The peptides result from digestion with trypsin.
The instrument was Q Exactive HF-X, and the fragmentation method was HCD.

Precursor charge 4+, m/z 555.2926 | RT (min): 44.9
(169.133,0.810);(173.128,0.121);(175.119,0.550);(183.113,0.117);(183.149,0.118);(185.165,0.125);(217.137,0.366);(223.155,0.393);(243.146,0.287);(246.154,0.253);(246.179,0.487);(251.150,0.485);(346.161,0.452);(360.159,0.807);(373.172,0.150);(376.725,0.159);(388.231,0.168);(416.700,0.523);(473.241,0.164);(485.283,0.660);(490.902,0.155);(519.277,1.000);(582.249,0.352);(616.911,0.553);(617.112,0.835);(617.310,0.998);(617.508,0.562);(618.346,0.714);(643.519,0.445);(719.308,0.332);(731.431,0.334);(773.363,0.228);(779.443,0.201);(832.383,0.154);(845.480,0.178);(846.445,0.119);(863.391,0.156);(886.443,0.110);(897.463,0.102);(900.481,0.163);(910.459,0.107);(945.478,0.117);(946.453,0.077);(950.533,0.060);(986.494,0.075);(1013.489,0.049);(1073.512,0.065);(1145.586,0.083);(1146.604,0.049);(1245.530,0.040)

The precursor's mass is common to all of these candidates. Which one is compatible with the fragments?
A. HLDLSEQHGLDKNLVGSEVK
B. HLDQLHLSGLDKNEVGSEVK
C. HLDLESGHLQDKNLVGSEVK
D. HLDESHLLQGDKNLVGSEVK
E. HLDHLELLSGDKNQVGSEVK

The peptide is HLDESHLLQGDKNLVGSEVK (D). Tally of matched b and y ions: 6 for A, 4 for B, 6 for C, 13 for D and 4 for E.

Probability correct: 99%
Annotation: 223.16 = a2+, 246.18 = y2+, 251.15 = b2+, 360.16 = b6++, 373.17 = int. VGSE, 416.70 = b7++, 473.24 = b8++, 519.28 = y5+, 582.25 = b5+, 618.35 = y6+, 719.31 = b6+, 731.43 = y7+, 832.38 = b7+, 845.48 = y8+, 945.48 = b8+